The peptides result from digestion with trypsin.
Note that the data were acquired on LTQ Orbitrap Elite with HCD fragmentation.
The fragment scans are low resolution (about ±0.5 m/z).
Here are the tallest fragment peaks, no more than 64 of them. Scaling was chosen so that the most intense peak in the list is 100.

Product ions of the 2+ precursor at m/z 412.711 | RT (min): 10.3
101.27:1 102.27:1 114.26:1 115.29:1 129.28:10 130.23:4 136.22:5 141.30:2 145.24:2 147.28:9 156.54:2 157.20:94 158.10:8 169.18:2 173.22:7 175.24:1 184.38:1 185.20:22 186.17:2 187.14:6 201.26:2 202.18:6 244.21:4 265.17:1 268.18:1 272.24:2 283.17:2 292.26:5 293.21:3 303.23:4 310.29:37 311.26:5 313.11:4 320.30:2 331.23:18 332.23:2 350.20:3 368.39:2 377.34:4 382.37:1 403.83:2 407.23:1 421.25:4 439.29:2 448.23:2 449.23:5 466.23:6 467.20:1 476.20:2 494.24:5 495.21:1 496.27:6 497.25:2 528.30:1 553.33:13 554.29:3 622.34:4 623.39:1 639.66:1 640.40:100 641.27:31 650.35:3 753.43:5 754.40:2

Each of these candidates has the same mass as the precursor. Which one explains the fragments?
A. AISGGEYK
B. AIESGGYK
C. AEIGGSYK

A
The matched b and y ions number 11 for A, 7 for B and 6 for C.

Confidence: firm, 99%
What each peak is: y1-18 129.28, imm(Y) 136.22, y1 147.28, a2 157.20, b2 185.20, a3 244.21, y2-18 292.26, y2 310.29, y7^2 377.34, y3-18 421.25, y3 439.29, y4 496.27, y5 553.33, y5 M+1 554.29, y6-18 622.34, y6 640.40, y6 M+1 641.27, a7 650.35, y7 753.43, y7 M+1 754.40